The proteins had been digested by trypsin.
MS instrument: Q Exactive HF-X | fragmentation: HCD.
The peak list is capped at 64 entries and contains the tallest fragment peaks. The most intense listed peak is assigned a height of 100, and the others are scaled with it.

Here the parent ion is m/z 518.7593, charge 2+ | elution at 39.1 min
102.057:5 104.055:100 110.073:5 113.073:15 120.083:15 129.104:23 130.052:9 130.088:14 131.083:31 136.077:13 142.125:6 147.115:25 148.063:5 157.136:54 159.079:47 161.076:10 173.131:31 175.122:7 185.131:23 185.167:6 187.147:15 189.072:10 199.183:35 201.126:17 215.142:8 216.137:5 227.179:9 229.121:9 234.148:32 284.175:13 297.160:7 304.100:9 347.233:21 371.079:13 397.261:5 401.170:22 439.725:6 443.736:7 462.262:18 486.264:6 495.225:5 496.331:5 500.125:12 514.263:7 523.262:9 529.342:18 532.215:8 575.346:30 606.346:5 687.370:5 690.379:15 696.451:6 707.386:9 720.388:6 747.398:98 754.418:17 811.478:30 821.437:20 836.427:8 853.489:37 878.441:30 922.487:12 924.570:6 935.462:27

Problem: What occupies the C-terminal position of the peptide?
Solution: Lysine, i.e. K.

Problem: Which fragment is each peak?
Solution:
104.055	imm M
747.398	y7
159.079	b2
234.148	y2
131.083	a2
173.131	internal IS-CO
878.441	y8
575.346	y5
935.462	y9
147.115	y1
129.104	y1-H2O
401.170	internal GDID
347.233	y3
462.262	y4
201.126	internal IS
690.379	y6
130.088	y1-NH3
161.076	internal GM-CO
189.072	internal GM
304.100	internal MGD
229.121	internal DI
439.725	y8^2+
216.137	y2-H2O

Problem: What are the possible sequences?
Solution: TGMGDIDISK
How sure: 0.99
Another precursor seems to contribute: LLDTVVIHK (2+, m/z 519.33): b2 227.179, y2 284.175, y3 397.261, y4 496.331, y6 696.451, y7 811.478, y8 924.570